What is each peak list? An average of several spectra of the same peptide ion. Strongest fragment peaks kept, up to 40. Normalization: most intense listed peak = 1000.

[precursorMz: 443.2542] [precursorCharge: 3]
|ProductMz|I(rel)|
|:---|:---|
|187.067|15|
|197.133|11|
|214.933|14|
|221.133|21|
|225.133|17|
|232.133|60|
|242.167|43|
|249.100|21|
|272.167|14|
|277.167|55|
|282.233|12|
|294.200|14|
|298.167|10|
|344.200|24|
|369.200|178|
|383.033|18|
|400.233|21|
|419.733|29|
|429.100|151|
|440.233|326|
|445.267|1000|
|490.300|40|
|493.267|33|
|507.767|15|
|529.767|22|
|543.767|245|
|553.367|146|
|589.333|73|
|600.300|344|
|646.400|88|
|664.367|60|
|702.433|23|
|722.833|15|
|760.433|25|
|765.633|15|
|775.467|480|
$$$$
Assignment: KLTFVGELAHGR (confidence 0.99)
Mods: none; Formula: C60H98N18O16; Explained intensity: 30%; Source protein: Endoplasmic reticulum mannosyl-oligosaccharide 1,2-alpha-mannosidase (Man1b1, B2GUY0); Location: 464-475; Residues whose order the peaks leave open: K1-L2, V5-G6, G11-R12
Annotated peaks: 232.13 y2+ | 277.17 y5++ | 369.20 y3+ | 419.73 y8++ | 440.23 y4+ | 490.30 b4+ | 493.27 y9++ | 543.77 y10++ | 646.40 b6+ | 664.37 y6-H2O+

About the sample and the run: Biological source: Rattus norvegicus. Fragmentation mode: CID.